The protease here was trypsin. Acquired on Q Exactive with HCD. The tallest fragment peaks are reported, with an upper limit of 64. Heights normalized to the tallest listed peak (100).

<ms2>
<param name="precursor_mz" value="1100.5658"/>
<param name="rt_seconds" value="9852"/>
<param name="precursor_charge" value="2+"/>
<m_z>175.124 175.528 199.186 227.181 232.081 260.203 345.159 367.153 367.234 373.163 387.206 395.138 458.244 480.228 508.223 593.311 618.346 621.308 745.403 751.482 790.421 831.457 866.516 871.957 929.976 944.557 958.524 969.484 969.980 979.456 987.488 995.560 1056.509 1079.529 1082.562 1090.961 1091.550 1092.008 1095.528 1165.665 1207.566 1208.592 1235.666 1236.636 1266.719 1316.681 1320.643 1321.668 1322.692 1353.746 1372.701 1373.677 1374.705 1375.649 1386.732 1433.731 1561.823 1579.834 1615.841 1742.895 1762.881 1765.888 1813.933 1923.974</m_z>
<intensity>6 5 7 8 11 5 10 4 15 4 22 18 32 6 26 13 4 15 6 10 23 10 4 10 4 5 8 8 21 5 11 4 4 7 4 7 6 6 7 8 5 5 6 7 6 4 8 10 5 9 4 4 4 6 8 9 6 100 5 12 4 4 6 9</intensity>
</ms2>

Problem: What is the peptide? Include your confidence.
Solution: IIC[Carbamidomethyl]AYPESTGLEDHLQIIK, 90%

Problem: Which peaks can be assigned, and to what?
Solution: {"345.159": "internal IC[Carbamidomethyl]A", "387.206": "b3", "395.138": "internal C[Carbamidomethyl]AY", "458.244": "b4", "508.223": "internal IC[Carbamidomethyl]AY", "593.311": "a5", "621.308": "b5", "751.482": "y6", "790.421": "y14++", "866.516": "y7", "871.957": "y15++", "987.488": "y17++", "995.560": "y8", "1091.550": "p-H2O++", "1165.665": "y10", "1266.719": "y11", "1353.746": "y12", "1561.823": "y14-H2O", "1579.834": "y14", "1742.895": "y15", "1813.933": "y16"}